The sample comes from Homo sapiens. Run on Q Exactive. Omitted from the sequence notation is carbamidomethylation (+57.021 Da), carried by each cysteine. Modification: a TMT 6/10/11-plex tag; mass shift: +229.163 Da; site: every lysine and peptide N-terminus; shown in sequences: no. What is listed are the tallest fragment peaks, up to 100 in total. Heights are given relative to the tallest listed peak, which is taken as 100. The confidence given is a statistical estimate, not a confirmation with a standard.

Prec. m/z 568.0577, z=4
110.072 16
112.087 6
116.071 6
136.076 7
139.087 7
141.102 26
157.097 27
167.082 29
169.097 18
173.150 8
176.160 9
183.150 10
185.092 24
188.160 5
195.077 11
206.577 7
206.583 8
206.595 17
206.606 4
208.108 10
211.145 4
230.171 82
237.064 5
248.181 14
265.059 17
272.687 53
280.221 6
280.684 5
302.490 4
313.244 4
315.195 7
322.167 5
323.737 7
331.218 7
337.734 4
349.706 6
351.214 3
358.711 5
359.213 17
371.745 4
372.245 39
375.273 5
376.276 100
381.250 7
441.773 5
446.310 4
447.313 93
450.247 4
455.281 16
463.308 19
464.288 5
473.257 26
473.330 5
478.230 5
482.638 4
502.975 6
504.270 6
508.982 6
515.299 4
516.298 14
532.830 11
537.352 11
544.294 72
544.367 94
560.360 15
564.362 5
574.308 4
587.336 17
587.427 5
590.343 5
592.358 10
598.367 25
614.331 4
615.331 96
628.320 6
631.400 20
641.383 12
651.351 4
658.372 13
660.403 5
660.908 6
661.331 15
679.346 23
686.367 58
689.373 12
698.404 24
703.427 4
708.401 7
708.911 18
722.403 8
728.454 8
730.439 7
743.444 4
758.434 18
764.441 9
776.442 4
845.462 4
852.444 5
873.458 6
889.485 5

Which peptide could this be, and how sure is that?
#1 ENAAAPS(+79.97)PVRAPAPSPAK, 99%

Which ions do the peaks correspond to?
112.087 immonium R-NH3 | 141.102 int AP-CO | 157.097 int PS-CO | 167.082 int PS-H2O | 169.097 int AP | 185.092 int PS | 230.171 tag ion | 237.064 int PS(+79.97)-CO | 265.059 int PS(+79.97) | 272.687 y3^2 | 331.218 a1 | 359.213 b1 | 376.276 y1 | 447.313 y2 | 473.257 b2 | 516.298 a3 | 544.294 b3 | 544.367 y3 | 587.336 a4 | 592.358 int PVRAPA | 615.331 b4 | 631.400 y4 | 658.372 a5 | 660.403 y11^2 | 660.908 y11^2 isotope | 686.367 b5 | 722.403 b13-H3PO4^2 | 728.454 y5 | 743.444 y13-H3PO4^2 | 852.444 b7-H3PO4